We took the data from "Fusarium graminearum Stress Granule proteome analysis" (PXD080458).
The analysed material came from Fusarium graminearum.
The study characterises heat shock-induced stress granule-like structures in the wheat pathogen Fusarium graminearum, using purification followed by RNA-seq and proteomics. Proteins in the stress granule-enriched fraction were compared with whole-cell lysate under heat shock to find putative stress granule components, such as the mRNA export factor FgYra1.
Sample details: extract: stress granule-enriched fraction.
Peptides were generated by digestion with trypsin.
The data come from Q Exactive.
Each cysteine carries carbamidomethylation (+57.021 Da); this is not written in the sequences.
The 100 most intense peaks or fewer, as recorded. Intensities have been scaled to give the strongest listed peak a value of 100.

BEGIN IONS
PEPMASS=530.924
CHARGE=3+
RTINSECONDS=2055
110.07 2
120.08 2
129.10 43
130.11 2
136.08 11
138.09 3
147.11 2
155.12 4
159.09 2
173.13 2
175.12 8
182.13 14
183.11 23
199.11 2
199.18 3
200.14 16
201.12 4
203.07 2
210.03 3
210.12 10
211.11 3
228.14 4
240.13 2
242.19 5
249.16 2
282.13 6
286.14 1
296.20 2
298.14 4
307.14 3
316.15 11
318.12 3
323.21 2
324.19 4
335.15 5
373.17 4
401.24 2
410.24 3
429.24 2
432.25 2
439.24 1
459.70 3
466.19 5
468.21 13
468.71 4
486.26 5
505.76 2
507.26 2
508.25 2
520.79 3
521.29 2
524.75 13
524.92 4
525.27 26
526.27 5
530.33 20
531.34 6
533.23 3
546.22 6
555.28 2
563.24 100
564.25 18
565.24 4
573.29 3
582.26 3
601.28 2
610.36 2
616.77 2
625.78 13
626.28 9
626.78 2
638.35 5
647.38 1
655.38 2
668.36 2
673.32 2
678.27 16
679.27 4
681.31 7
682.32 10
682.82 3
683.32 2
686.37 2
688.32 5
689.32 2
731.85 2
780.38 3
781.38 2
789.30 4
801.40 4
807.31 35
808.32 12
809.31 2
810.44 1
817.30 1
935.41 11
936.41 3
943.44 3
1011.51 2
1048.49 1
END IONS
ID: QVLSDLKEDPMCR, firm, 99%
Modifications: only the fixed ones; Formula: C65H111N19O23S2; Calculated monoisotopic mass: 1589.7542 Da; Matched intensity: 71%; Organism: Gibberella zeae; Neutral mass: 1589.750 Da
Marked peaks: y1 (175.12) | y2 (335.15) | y3 (466.19) | y4 (563.24) | y4++ (282.13) | y5 (678.27) | y6 (807.31) | y7 (935.41) | y7++ (468.21) | y8 (1048.49) | y8++ (524.75) | y9++ (582.26) | y10++ (625.78) | y11++ (682.32) | y12++ (731.85) | b2 (228.14) | y2-NH3 (318.12) | y4-NH3 (546.22) | y6-H2O (789.30) | y7-NH3++ (459.70) | y10-H2O++ (616.77) | y11-H2O++ (673.32) | b2-H2O (210.12) | b2-NH3 (211.11) | b3-H2O (323.21) | b3-NH3 (324.19) | b4-H2O (410.24) | b5-H2O (525.27) | b6-H2O (638.35) | b9-NH3 (1011.51) | b9-H2O++ (505.76) | a2 (200.14) | p-H2O+++ (524.92) | int(LS-CO) (173.13) | int(LS-H2O) (183.11) | int(LS) (201.12) | int(SD) (203.07) | int(LK) (242.19) | int(LSD-H2O) (298.14) | int(LSD) (316.15) | int(KED) (373.17) | int(LSDL) (429.24) | int(DLKE) (486.26) | y7++ 13C (468.71) | b5-H2O 13C (526.27) | y4 13C (564.25) | y10++ 13C (626.28) | y10++ 13C2 (626.78) | y5 13C (679.27) | y11++ 13C (682.82) | y6 13C (808.32) | y6 13C2 (809.31) | y7 13C (936.41)